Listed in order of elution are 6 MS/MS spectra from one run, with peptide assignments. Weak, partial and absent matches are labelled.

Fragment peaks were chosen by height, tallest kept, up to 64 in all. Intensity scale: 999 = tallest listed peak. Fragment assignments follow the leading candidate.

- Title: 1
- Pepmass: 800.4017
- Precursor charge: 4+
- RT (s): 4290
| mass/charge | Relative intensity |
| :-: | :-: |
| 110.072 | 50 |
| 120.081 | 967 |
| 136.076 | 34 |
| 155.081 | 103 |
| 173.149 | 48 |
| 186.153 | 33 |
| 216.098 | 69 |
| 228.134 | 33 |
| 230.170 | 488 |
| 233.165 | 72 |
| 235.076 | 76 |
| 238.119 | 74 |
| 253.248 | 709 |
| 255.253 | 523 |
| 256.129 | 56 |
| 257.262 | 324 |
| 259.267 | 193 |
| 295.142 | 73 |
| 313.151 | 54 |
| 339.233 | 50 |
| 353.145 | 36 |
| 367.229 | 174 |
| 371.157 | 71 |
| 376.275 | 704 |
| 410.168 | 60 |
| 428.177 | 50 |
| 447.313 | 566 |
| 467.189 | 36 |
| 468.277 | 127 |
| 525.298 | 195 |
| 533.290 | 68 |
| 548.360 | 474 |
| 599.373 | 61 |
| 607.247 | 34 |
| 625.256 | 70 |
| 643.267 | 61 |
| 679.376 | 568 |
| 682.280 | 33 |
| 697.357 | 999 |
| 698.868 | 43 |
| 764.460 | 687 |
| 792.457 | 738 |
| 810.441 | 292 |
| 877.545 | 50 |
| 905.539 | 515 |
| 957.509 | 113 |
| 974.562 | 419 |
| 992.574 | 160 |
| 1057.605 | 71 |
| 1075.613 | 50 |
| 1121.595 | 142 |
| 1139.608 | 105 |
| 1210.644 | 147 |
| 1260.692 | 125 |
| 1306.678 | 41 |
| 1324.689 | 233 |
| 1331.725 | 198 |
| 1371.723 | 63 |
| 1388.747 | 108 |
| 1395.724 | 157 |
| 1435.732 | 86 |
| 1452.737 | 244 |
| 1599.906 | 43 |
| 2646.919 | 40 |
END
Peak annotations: y(1) (376.275); y(2) (447.313); y(3) (548.360); y(4) (697.357); y(5) (810.441); y(6) (957.509); b(1) (367.229); b(2) (468.277); b(3) (525.298); b(5) (679.376); b(6) (792.457); b(7) (905.539); b(8) (992.574); b(9) (1139.608); b(10) (1210.644); b(11) (1324.689); b(12) (1395.724); b(13) (1452.737); b(8)-H2O (974.562); b(9)-CH4SO (1075.613); b(9)-H2O (1121.595); b(11)-CH4SO (1260.692); b(11)-H2O (1306.678); b(12)-CH4SO (1331.725); b(13)-CH4SO (1388.747); b(13)-NH3 (1435.732); a(1) (339.233); a(6) (764.460); a(7) (877.545); internal-GP (155.081); internal-SQ (216.098); internal-SM[+15.9949] (235.076); internal-TGP-H2O (238.119); internal-TGP (256.129); internal-FF (295.142); internal-TGPG (313.151); internal-PGTN[+0.9840] (371.157); internal-PGTN[+0.9840]G (428.177); imm. H (110.072); imm. F (120.081); cleaved tag (230.170)
Peptide call: [+229.1629]-HTGPGILSM[+15.9949]ANAGPGTN[+0.9840]GSQFFIC[+45.9877]TAK[+229.1629]
Reliability: 80%
Alternative assignments: [+229.1629]-HTGPGILSM[+15.9949]ANAGPGTNGSQFFIC[+45.9877]TAK[+229.1629] via the M+1 peak (prob. 5%)

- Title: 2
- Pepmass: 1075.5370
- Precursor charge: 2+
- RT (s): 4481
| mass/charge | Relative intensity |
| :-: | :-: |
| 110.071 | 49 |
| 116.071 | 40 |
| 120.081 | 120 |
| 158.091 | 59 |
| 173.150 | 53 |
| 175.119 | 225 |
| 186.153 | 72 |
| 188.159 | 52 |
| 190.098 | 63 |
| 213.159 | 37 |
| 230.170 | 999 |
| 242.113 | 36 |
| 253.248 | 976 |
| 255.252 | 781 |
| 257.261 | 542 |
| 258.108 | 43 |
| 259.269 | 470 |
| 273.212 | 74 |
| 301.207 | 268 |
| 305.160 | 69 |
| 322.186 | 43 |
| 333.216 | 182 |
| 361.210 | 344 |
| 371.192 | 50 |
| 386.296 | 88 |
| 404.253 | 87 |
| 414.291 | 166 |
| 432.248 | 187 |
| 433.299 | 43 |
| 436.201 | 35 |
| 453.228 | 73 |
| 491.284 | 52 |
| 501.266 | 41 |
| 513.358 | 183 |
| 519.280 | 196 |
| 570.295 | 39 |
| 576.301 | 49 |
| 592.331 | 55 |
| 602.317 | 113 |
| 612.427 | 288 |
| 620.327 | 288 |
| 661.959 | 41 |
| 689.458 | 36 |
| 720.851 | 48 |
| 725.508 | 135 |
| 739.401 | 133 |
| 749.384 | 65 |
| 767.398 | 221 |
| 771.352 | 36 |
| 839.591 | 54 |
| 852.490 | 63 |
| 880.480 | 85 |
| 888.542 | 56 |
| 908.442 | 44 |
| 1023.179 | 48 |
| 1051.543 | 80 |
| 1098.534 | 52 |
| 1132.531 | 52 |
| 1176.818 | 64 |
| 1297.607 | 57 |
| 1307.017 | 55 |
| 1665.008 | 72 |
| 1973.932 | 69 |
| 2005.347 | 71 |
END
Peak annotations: y(1) (175.119); y(2) (322.186); y(3) (453.228); y(9) (1098.534); b(1) (361.210); b(2) (432.248); b(3) (519.280); b(4) (620.327); b(5) (767.398); b(6) (880.480); b(8) (1051.543); y(1)-NH3 (158.091); y(2)-NH3 (305.160); y(3)-NH3 (436.201); b(3)-H2O (501.266); b(4)-H2O (602.317); b(5)-H2O (749.384); a(1) (333.216); a(2) (404.253); a(3) (491.284); a(4) (592.331); a(5) (739.401); a(6) (852.490); internal-IQE (371.192); imm. F (120.081); cleaved tag (230.170)
Peptide call: [+229.1629]-MASTFIGNSTSIQEMFR via the M+1 peak
Reliability: 99%
Formula: C90[13C]4H150N23[15N]O29S2

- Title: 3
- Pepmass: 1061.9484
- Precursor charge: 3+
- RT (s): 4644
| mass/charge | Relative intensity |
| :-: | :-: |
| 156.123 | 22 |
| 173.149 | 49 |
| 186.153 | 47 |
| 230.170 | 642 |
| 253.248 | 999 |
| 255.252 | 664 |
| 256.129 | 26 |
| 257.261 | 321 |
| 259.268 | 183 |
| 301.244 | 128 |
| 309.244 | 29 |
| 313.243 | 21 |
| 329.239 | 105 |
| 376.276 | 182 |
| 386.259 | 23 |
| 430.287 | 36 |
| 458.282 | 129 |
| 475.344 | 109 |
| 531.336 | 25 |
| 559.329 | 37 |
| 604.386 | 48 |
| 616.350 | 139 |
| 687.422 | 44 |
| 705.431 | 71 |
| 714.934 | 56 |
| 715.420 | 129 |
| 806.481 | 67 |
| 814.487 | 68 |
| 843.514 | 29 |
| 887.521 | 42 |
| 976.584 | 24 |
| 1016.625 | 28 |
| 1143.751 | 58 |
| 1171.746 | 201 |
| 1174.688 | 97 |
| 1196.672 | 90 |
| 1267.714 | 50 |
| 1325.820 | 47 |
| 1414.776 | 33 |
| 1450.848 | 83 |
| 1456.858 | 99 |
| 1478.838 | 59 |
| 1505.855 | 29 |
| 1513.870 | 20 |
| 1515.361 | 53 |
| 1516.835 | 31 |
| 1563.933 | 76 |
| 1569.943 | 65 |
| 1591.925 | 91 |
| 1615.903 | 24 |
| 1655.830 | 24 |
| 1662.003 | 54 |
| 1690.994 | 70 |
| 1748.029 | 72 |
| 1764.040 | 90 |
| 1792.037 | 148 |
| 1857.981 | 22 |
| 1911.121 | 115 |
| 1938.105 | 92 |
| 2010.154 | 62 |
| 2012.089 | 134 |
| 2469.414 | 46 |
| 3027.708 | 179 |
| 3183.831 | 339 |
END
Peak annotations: none made
Peptide call: no reliable match

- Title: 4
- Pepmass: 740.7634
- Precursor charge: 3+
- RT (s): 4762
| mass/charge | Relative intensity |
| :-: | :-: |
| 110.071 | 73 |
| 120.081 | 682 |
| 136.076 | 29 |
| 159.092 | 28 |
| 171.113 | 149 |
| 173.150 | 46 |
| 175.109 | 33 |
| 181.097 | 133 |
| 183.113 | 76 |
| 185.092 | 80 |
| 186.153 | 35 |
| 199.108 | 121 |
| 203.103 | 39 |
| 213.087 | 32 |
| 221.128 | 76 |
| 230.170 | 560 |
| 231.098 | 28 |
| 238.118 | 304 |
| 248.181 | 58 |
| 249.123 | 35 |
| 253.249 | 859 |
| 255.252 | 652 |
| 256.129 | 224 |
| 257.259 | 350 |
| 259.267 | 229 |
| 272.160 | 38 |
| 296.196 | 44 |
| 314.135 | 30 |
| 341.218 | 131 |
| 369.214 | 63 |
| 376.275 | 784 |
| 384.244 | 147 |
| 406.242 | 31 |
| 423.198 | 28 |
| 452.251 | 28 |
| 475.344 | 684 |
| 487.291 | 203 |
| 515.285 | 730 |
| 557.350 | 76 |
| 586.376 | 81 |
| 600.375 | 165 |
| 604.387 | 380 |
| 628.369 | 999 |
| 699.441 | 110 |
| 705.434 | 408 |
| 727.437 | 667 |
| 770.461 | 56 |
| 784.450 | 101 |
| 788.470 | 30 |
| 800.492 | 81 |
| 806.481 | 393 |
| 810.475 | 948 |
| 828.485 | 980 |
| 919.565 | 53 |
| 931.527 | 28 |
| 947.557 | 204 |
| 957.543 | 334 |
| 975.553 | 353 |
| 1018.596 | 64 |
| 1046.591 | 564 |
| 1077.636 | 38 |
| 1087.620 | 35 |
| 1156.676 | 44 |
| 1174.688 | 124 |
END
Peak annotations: y(1) (376.275); y(2) (475.344); y(3) (604.387); y(4) (705.434); y(5) (806.481); y(6) (919.565); y(8) (1077.636); y(9) (1174.688); b(2) (384.244); b(3) (515.285); b(4) (628.369); b(5) (727.437); b(6) (828.485); b(7) (975.553); b(8) (1046.591); y(3)-H2O (586.376); y(5)-H2O (788.470); y(9)-H2O (1156.676); b(6)-H2O (810.475); b(7)-H2O (957.543); a(3) (487.291); a(4) (600.375); a(5) (699.441); a(6) (800.492); a(7) (947.557); a(8) (1018.596); internal-GL (171.113); internal-TT-CO (175.109); internal-PT-H2O (181.097); internal-TT-H2O (185.092); internal-PT (199.108); internal-TT (203.103); internal-TE-H2O (213.087); internal-TF-CO (221.128); internal-TE (231.098); internal-PTG-H2O (238.118); internal-TF (249.123); internal-PTG (256.129); internal-TGL (272.160); internal-PTGL (369.214); imm. F (120.081); cleaved tag (230.170)
Peptide call: [+229.1629]-PGMLVTFAPTGLTTEVK[+229.1629]
Reliability: 99%
Formula: C96[13C]8H172N20[15N]2O28S
Error: +1.9 ppm

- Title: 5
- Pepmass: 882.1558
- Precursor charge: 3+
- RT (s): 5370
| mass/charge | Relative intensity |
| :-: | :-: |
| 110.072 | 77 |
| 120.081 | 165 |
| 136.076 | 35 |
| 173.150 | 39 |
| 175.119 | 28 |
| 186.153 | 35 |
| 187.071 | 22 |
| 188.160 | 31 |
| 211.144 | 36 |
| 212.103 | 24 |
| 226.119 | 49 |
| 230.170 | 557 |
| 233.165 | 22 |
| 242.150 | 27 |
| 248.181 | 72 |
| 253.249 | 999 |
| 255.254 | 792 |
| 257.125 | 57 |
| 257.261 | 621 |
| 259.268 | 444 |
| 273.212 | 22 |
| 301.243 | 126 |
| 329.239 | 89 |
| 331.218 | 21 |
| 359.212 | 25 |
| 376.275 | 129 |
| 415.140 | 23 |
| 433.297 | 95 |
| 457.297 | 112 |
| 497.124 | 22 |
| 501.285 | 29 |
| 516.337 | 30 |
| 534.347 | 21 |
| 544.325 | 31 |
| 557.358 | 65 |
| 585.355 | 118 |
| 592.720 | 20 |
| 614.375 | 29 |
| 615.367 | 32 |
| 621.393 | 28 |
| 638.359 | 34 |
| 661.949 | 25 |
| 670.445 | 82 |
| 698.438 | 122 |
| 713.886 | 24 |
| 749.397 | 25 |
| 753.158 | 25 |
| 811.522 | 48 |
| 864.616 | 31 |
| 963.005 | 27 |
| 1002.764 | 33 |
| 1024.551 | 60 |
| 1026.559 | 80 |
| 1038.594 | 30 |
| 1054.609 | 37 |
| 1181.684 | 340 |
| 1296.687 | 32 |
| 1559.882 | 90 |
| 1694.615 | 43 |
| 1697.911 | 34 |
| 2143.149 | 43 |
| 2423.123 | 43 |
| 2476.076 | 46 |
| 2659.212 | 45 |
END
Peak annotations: y(1) (376.275); y(3) (638.359); y(6) (1181.684); b(1) (329.239); b(2) (457.297); b(3) (585.355); b(4) (698.438); b(5) (811.522); b(7) (1054.609); a(1) (301.243); a(3) (557.358); a(4) (670.445); internal-GK[+229.1629]E (544.325); imm. F (120.081); cleaved tag (230.170)
Peptide call: [+229.1629]-VQQLLQDFFN[+0.9840]GK[+229.1629]ELC[+45.9877]K[+229.1629]
Reliability: 90%

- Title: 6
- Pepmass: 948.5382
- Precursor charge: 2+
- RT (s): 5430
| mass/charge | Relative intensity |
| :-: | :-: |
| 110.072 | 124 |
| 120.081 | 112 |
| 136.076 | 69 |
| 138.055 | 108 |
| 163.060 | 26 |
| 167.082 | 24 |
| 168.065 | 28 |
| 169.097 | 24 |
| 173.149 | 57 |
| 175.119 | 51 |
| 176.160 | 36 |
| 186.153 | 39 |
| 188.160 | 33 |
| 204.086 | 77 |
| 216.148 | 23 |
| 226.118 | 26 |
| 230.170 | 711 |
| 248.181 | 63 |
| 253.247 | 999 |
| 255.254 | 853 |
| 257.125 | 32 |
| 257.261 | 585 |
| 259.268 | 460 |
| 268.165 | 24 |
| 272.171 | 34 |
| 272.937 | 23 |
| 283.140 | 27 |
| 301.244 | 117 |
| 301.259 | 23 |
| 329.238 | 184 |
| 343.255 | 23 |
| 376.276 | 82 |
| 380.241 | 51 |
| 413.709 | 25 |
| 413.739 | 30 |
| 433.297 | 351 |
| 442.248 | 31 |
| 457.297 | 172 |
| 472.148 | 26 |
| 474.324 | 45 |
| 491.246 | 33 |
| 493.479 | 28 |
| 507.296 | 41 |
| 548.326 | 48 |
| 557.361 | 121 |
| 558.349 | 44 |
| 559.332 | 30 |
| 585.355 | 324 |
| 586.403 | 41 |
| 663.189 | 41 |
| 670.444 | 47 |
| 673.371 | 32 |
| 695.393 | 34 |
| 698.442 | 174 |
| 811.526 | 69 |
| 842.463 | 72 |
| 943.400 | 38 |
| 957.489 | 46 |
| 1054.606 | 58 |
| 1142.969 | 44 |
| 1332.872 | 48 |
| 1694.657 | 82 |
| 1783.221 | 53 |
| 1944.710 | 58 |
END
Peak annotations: y(1) (376.276); y(2) (433.297); y(3) (548.326); y(4) (695.393); y(5) (842.463); y(6) (957.489); b(1) (329.238); b(2) (457.297); b(3) (585.355); b(4) (698.442); b(5) (811.526); b(7) (1054.606); a(1) (301.244); a(3) (557.361); a(4) (670.444); imm. F (120.081); cleaved tag (230.170)
Peptide call: [+229.1629]-VQQLLQDFFN[+0.9840]GK[+229.1629]
Reliability: 99%
Formula: C82[13C]8H140N18[15N]2O24
Error: +3.2 ppm

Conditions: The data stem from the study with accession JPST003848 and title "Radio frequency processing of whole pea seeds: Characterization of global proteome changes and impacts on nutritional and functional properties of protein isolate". In terms of species, the sample is from Lathyrus oleraceus subsp. oleraceus. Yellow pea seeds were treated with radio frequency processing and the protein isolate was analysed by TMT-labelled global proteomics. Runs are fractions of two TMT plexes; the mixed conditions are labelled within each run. Sample details: material: seed protein isolate. Protease used: trypsin. The instrument was Q Exactive.